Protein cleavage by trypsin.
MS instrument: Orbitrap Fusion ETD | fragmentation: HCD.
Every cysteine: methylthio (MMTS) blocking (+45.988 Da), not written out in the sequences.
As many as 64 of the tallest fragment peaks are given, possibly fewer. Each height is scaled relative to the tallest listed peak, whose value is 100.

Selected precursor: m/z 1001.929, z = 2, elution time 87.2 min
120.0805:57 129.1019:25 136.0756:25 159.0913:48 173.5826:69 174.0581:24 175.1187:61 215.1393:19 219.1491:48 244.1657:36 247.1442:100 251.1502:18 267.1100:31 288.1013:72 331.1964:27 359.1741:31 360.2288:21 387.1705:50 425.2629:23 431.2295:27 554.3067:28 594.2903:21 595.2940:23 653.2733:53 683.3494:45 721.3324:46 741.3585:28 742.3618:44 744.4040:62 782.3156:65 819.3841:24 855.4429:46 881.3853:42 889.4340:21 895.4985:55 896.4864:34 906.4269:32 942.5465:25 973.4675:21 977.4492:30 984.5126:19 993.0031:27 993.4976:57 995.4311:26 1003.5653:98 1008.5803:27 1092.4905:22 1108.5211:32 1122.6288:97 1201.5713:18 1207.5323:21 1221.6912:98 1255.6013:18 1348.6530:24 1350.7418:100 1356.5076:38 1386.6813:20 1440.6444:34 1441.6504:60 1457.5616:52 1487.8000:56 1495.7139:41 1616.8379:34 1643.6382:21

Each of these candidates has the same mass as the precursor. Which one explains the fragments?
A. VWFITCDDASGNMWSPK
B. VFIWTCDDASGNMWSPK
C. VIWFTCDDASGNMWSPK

Option B, VFIWTCDDASGNMWSPK.

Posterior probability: 0.99
Peaks accounted for:
immonium F 120.08
y1-H2O 129.10
immonium W 159.09
a2 219.15
y2 244.17
b2 247.14
y3 331.20
b3 360.23
y7 819.38
y8 906.43
y9 977.45
y10 1092.49
y12 1356.51
y13 1457.56
y14 1643.64